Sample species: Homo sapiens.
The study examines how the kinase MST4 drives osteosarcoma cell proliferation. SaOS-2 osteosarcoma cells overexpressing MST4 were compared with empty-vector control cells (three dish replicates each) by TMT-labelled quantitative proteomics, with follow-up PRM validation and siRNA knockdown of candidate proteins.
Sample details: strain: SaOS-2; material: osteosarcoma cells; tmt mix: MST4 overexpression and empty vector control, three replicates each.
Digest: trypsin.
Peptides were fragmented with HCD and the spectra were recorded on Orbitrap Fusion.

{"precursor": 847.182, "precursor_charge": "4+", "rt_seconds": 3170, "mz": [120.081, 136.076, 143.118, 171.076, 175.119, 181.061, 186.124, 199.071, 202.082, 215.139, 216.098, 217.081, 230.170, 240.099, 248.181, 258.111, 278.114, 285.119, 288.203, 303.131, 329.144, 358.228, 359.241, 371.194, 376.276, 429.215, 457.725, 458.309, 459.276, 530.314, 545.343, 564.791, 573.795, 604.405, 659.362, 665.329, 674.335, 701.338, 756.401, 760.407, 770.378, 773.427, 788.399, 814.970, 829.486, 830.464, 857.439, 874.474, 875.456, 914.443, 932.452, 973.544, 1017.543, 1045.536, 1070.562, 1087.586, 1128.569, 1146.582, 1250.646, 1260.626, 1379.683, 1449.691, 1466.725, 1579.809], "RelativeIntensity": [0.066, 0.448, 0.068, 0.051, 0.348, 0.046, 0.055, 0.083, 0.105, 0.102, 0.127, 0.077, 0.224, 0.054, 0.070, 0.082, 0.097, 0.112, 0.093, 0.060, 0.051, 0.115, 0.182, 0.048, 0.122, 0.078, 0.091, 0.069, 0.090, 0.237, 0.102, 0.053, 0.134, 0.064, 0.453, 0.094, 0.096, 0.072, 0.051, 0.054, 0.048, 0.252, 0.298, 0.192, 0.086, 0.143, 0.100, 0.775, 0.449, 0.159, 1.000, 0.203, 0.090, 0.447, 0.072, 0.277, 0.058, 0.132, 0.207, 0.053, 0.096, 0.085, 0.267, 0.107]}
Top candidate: [+229.1629]-QTAEESGITNSASSTLLSEYNVTNNSVALR
Estimated probability: 0.99
Modifications: a TMT 6/10/11-plex tag on the N-terminus; Chemical formula: C138[13C]4H234N39[15N]O55; Calculated mass: 3384.6848 Da; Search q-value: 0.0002; Organism: Homo sapiens
Ion assignments:
- y1, 175.119
- y2, 288.203
- y3, 359.241
- y4, 458.309
- y5, 545.343
- y7, 773.427
- y8, 874.474
- y9, 973.544
- y10, 1087.586
- y11, 1250.646
- y12, 1379.683
- y13, 1466.725
- y14, 1579.809
- b1, 358.228
- b2, 459.276
- b3, 530.314
- b4, 659.362
- b5, 788.399
- b7, 932.452
- b8, 1045.536
- b9, 1146.582
- b10, 1260.626
- y7-17, 756.401
- y10-17, 1070.562
- y13-17, 1449.691
- b7-18, 914.443
- b9-18, 1128.569
- a5, 760.407
- a8, 1017.543
- int. ES-18, 199.071
- int. NS, 202.082
- int. IT, 215.139
- int. TN, 216.098
- int. ES, 217.081
- int. YN, 278.114
- int. TNS-18, 285.119
- int. TNS, 303.131
- imm(Y), 136.076
- cleaved tag, 230.170